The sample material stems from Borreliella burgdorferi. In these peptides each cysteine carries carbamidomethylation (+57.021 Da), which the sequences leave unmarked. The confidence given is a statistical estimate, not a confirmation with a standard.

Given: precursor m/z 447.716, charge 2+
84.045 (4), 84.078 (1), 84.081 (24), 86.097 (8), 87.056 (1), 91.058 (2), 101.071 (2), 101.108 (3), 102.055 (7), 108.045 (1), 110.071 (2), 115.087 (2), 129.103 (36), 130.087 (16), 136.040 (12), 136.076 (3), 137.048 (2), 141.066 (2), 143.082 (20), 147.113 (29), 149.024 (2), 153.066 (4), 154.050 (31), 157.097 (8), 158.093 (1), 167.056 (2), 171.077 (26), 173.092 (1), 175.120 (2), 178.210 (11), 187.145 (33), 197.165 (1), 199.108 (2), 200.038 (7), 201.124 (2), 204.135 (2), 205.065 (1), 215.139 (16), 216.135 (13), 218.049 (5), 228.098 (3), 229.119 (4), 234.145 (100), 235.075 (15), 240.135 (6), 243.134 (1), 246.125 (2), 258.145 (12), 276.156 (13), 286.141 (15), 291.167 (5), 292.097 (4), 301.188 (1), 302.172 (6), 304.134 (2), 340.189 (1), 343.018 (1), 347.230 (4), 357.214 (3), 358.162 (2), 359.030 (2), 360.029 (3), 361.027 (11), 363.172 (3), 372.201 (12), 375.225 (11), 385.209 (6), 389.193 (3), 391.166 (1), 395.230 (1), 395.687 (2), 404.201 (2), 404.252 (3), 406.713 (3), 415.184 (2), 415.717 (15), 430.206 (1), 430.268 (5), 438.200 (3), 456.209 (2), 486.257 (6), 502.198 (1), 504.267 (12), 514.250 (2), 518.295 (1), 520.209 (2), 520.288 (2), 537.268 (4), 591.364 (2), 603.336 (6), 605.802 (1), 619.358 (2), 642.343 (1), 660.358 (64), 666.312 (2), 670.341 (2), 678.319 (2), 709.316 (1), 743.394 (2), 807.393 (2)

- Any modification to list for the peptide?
  Yes, it carries oxidation on M2.

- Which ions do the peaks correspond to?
  147.113 y(1) +K | 276.156 y(2) +E | 375.225 y(3) +V | 504.267 y(4) +E | 603.336 y(5) +V | 302.172 y(5)²⁺ | 660.358 y(6) +G | 807.393 y(7) +M[Oxidation] | 404.201 y(7)²⁺ | 235.075 b(2) +SM[Oxidation] | 292.097 b(3) +G | 391.166 b(4) +V | 520.209 b(5) +E | 129.103 y(1)-H2O | 130.087 y(1)-NH3 | 258.145 y(2)-H2O | 357.214 y(3)-H2O | 486.257 y(4)-H2O | 642.343 y(6)-H2O | 743.394 y(7)-CH4SO | 372.201 y(7)-CH4SO²⁺ | 395.687 y(7)-NH3²⁺ | 171.077 b(2)-CH4SO | 228.098 b(3)-CH4SO | 456.209 b(5)-CH4SO | 502.198 b(5)-H2O | 363.172 a(4) | 415.717 parent-CH4SO²⁺ | 286.141 int(GVE) | 304.134 int(M[Oxidation]GV) | 358.162 int(EVE) | 385.209 int(GVEV) | 84.045 immonium E-H2O | 84.081 immonium K-NH3 | 101.108 immonium K | 102.055 immonium E

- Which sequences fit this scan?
  1. SM[Oxidation]GVEVEK (firm, 99%)